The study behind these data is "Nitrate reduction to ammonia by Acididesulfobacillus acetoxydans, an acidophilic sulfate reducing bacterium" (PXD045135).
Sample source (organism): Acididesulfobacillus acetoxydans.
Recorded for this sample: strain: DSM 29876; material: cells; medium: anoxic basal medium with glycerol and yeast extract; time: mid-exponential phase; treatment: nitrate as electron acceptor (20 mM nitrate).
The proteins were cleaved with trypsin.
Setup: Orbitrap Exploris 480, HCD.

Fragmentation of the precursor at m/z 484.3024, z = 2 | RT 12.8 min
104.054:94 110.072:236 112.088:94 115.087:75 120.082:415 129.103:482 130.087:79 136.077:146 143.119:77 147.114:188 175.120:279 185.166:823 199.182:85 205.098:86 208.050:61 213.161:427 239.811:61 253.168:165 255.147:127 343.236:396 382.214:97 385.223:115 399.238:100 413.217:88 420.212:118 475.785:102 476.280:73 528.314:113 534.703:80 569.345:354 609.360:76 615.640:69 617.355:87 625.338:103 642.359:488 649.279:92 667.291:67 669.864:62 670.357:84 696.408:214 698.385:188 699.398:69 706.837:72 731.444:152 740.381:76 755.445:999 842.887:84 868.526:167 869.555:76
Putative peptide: VLLNGQPVK
Confidence in the match: 0.99
Mods: none; Molecular formula: C44H78N12O12; Share of listed intensity explained: 50%; Bonds covered: 6 of 8; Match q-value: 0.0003; Organism: Acididesulfobacillus acetoxydans; Observed mass: 966.590 Da; Order not fixed by the main ion series: G5-Q6, P7-V8
Labelled peaks: 755.445 -> y7, 185.166 -> a2, 642.359 -> y6, 129.103 -> y1-H2O, 213.161 -> b2, 343.236 -> y3, 147.114 -> y1, 868.526 -> y8, 528.314 -> y5, 625.338 -> y6-NH3, 475.785 -> precursor-NH3(2+), 413.217 -> int LNGQ, 130.087 -> y1-NH3